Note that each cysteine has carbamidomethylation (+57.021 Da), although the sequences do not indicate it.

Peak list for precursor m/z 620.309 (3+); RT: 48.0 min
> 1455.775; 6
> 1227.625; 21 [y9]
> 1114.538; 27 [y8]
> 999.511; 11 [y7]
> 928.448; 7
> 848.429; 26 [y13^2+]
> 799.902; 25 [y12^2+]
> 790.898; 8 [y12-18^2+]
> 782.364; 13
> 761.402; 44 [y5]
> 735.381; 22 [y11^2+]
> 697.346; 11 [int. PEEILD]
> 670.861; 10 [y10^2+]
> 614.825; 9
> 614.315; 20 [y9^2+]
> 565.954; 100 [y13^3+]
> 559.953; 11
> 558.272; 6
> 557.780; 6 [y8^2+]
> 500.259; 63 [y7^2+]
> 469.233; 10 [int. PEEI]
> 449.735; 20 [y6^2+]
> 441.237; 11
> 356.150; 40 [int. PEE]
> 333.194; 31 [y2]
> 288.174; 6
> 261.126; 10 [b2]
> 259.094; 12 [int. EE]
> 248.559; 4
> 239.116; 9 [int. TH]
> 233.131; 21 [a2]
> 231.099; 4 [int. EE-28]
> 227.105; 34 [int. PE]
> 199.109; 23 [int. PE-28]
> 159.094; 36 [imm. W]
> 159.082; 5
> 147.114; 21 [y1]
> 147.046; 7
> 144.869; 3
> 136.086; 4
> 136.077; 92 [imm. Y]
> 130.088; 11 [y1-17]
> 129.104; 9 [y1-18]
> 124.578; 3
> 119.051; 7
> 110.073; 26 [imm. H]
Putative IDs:
  YPEEILDTHWELWK | 0.99
Modified residues: none | Calculated mass: 1857.8938 Da | Explained intensity: 89% | Protein match: Cathepsin K (CTSK, P43235) | Order taken from the database: W10-L12

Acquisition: Sample: Homo sapiens. For these spectra the fragmentation method was HCD.